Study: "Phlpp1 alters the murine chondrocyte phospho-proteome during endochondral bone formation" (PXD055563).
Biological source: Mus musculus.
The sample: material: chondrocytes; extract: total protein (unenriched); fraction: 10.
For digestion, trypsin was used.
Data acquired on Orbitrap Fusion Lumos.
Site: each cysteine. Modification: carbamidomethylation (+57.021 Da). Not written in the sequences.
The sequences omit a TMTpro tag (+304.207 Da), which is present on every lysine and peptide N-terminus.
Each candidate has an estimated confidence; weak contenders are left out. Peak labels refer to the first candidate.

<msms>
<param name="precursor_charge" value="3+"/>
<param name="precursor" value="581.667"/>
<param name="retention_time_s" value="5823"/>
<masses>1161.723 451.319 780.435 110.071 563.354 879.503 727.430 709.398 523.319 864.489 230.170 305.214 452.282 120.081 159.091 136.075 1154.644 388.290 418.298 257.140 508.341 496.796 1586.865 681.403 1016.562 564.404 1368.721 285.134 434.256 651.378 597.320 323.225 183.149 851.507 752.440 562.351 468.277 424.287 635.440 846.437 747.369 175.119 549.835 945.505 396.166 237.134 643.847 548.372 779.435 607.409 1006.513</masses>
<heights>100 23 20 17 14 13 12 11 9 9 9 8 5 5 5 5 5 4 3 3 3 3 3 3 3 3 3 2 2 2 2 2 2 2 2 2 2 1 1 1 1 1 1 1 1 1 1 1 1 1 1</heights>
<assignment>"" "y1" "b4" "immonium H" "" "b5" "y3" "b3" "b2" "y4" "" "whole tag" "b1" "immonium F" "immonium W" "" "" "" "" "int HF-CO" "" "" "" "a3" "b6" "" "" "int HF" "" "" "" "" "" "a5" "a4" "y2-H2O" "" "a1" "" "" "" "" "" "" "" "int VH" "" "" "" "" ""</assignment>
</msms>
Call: FAWAVHFEK
Estimated confidence: 99%
Runners-up: none close
Modified residues: only the fixed ones | Formula: C73[13C]14H125N15[15N]4O18 | Monoisotopic mass: 1741.9801 Da | Intensity explained: 46% | Residues the ladder does not order: F7-E8